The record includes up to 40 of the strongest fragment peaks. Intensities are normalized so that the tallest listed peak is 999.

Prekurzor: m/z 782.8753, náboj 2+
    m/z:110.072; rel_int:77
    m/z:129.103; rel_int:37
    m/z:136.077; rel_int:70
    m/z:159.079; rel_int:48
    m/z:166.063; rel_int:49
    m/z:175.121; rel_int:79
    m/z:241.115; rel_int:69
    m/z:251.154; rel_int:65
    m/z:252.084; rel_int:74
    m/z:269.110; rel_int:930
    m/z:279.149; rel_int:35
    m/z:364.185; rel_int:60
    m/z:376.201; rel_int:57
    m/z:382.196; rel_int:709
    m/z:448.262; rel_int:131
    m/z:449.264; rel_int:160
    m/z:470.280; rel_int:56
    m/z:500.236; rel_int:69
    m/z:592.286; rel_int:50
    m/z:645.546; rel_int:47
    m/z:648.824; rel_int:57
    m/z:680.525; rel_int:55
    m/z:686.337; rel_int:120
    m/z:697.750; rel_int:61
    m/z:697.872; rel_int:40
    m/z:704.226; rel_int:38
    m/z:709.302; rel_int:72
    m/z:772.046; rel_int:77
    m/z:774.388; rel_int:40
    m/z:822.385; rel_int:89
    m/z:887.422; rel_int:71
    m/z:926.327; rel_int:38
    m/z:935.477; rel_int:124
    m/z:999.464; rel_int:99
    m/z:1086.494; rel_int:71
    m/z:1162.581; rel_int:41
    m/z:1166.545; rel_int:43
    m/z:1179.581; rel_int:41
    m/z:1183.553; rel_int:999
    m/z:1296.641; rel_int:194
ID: MHLPSPTDSNFYR - confident
Monoisotopic mass: 1563.7140 Da
Mass error: +14.1 ppm
Explained intensity: 71%
Bonds covered: 6 of 12
Taxon: Homo sapiens
Order not shown by the fragments: M1-H2, P6-D8, S9-Y12
Fragment annotation:
110.072,H immonium
136.077,Y immonium
175.121,y1
241.115,a2
251.154,int(HL)
269.110,b2
364.185,b3-H2O
382.196,b3
500.236,y8++
592.286,y10++
648.824,y11++
686.337,y5
999.464,y8
1086.494,y9
1183.553,y10
1296.641,y11

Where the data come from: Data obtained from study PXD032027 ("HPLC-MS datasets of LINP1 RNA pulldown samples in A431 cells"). The sample material stems from Homo sapiens. RNA pulldown proteins separated by SDS-PAGE, Coomassie stained, in-gel trypsin digested, ZipTip C18 desalted, analysed by LC-MS/MS on an Orbitrap Fusion in positive mode; searched with Proteome Discoverer 2.1. The sample: strain: A431; extract: RNA pulldown, in-gel tryptic digest. The enzyme used for digestion was trypsin. Spectra were recorded on Orbitrap Fusion using HCD fragmentation.